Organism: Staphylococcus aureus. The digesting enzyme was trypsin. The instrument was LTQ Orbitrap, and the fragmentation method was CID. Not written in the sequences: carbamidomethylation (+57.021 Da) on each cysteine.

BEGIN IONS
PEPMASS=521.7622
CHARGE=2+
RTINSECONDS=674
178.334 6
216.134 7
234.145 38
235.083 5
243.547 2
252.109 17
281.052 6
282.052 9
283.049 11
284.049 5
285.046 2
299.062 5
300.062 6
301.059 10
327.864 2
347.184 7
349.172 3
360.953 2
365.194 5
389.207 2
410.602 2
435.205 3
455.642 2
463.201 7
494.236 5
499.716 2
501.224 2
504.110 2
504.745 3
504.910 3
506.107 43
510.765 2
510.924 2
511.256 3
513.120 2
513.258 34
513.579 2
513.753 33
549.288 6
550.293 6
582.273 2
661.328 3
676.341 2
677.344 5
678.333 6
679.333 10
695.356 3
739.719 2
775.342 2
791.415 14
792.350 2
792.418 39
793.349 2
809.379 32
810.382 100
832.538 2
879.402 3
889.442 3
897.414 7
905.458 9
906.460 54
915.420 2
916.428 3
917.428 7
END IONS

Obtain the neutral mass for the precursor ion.
By the relation M = (m/z − 1.00728) × 2, M is 1041.510 Da.

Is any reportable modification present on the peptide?
No.

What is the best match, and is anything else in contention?
HNIESIDSK [99%]

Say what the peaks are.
[(216.134, "y2-H2O"), (234.145, "y2"), (235.083, "b2-NH3"), (252.109, "b2"), (347.184, "b3-H2O"), (349.172, "y3"), (365.194, "b3"), (494.236, "b4"), (549.288, "y5"), (676.341, "b6-H2O"), (678.333, "y6"), (791.415, "y7"), (792.350, "b7-NH3"), (793.349, "b7-NH3 13C"), (809.379, "b7"), (905.458, "y8")]